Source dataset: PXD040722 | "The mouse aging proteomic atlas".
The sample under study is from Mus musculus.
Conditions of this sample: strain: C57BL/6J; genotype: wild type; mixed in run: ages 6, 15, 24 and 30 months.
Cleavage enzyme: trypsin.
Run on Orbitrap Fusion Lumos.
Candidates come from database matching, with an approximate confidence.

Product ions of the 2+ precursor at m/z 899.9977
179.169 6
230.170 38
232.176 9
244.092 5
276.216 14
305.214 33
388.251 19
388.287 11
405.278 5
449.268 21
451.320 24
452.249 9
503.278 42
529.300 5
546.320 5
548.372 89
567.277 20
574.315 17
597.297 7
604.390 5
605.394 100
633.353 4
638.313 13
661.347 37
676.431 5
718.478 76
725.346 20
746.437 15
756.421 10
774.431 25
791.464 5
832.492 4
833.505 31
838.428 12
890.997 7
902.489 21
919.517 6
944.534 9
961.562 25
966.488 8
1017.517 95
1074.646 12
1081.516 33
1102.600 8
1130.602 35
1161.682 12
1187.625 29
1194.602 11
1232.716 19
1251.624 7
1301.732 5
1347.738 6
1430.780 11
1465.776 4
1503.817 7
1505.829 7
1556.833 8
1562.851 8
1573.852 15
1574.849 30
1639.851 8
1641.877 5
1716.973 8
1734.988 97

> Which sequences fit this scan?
{"[+304.2071]-M[+15.9949]DASIQDLGPK[+304.2071]": 0.99}

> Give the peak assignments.
605.394 → y3
1017.517 → b7-CH4SO
548.372 → y2
718.478 → y4
503.278 → b2-CH4SO
661.347 → b4-CH4SO
1130.602 → b8-CH4SO
1081.516 → b7
305.214 → tag ion
833.505 → y5
1187.625 → b9-CH4SO
774.431 → b5-CH4SO
961.562 → y6
451.320 → y1
902.489 → b6-CH4SO
567.277 → b2
725.346 → b4
1232.716 → y9
574.315 → b3-CH4SO
638.313 → b3
1161.682 → y8
1074.646 → y7
838.428 → b5
1194.602 → b8
944.534 → y6-NH3
452.249 → b1
966.488 → b6
1251.624 → b9
890.997 → p-H2O^2+
1347.738 → y10
244.092 → int. QD

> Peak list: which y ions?
y1, y2, y3, y4, y5, y6, y7, y8, y9 and y10.